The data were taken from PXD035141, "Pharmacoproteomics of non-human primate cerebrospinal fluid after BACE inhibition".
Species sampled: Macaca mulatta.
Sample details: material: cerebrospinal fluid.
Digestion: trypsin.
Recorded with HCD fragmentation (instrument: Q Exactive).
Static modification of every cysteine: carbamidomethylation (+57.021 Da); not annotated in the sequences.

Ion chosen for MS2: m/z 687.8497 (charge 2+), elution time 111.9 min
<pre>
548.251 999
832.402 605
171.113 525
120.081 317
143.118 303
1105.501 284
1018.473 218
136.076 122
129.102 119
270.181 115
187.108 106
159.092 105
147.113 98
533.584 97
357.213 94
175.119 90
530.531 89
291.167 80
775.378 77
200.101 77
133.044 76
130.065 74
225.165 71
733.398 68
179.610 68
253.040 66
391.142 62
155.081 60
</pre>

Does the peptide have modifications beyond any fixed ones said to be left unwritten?
No, none to report.

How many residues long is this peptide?
The peptide is 13 residues long.

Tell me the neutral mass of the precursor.
The m/z less the proton mass (1.00728), all multiplied by 2, is 1373.685 Da.

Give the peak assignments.
* 548.251 = y5
* 832.402 = y8
* 171.113 = b2
* 143.118 = a2
* 1105.501 = y10
* 1018.473 = y9
* 129.102 = y1-H2O
* 270.181 = b3
* 187.108 = int VS
* 159.092 = imm. W
* 147.113 = y1
* 357.213 = b4
* 291.167 = y3
* 775.378 = y7
* 133.044 = imm. C(cam)

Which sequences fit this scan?
GLVSWGNIPCGSK (90%)

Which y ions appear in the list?
y1, y3, y5, y7, y8, y9 and y10.

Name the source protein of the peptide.
Kallikrein-6 isoform A preproprotein (KLK6, F6XIP4), residues 209 to 221.

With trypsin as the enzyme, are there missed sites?
No.

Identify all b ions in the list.
b2, b3 and b4.